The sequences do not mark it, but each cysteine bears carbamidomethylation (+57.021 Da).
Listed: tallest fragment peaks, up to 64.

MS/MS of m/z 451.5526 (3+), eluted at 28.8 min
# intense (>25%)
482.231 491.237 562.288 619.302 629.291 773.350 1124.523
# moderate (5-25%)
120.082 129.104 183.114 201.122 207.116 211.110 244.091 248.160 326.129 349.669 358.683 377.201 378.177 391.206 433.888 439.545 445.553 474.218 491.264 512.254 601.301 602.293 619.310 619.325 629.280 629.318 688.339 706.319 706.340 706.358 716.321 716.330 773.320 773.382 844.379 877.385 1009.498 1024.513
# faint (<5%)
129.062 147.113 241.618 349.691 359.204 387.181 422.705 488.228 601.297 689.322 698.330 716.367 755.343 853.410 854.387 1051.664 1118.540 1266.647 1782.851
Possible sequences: {"EVDRFSGANETK": "high, 99%"}
Mods: none
Monoisotopic mass: 1351.6368 Da
Mass error: -0.6 ppm
Matched intensity: 62%
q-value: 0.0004
Measured neutral mass: 1351.636 Da
Order taken from the database: E1-V2
Peaks accounted for:
* 120.082 = F immonium
* 129.104 = y1-H2O
* 147.113 = y1
* 201.122 = a2
* 211.110 = b2-H2O
* 241.618 = b4-H2O++
* 244.091 = NE internal
* 248.160 = y2
* 326.129 = b3-H2O
* 377.201 = y3
* 387.181 = b7-H2O++
* 391.206 = RFS internal
* 422.705 = b8-H2O++
* 445.553 = precursor-H2O+++
* 474.218 = y4-NH3
* 482.231 = b4-H2O
* 491.237 = y4
* 562.288 = y5
* 601.297 = y6-H2O
* 619.302 = y6
* 688.339 = y7-H2O
* 689.322 = y7-NH3
* 706.340 = y7
* 716.330 = b6-H2O
* 773.350 = b7-H2O
* 844.379 = b8-H2O
* 853.410 = y8
* 1009.498 = y9
* 1124.523 = y10

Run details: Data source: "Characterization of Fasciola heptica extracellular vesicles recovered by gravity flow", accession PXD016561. The biological material was derived from Fasciola hepatica. Sample details: material: extracellular vesicles from excretory-secretory products; time: adult stage, 5 h culture; extract: gravity flow dialysis isolation. Protein digestion was performed with trypsin.